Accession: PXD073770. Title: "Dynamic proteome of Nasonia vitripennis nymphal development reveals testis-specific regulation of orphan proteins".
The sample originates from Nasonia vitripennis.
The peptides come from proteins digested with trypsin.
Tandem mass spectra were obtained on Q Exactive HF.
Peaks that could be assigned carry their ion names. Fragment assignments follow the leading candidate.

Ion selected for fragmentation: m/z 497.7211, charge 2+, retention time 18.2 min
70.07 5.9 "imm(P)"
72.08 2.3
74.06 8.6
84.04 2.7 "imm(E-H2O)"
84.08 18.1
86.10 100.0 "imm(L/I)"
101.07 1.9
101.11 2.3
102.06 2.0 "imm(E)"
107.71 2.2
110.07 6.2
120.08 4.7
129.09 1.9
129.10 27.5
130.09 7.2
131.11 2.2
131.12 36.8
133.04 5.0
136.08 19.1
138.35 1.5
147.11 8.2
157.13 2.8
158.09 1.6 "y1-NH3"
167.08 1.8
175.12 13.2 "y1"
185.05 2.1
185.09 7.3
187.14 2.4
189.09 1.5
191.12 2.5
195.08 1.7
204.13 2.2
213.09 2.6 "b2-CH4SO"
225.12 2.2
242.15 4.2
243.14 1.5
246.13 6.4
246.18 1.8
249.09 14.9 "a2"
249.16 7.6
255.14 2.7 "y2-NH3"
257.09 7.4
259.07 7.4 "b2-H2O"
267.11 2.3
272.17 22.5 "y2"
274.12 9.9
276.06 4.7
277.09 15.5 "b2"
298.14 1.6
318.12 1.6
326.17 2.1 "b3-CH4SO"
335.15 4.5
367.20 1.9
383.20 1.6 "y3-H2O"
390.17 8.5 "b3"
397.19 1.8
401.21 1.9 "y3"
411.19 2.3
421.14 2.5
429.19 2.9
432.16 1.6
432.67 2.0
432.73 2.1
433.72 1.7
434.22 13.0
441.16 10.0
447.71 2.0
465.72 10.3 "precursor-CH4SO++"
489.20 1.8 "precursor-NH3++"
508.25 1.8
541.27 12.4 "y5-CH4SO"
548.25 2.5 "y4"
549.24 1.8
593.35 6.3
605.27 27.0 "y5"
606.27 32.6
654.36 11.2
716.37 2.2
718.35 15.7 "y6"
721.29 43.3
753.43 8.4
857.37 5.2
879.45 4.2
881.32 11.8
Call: M[+15.9949]ELGM[+15.9949]EPR - 0.99
Modified residues: oxidation on M1 and oxidation on M5
Elemental formula: C39H67N11O15S2
Mass error: +1.7 ppm
Matched intensity: 40%
Bonds covered: 6 of 7
Protein match: proteasome endopeptidase complex (100120560, A0A7M7LLJ9)
Position in protein: 99-106
Further peaks fit a co-eluting peptide: LC[+57.0215]DGDVC[+57.0215]R, charge 2, m/z 497.71; its peaks: 274.12 = b2; 335.15 = y2; 434.22 = y3; 549.24 = y4; 606.27 = y5; 721.29 = y6; 881.32 = y7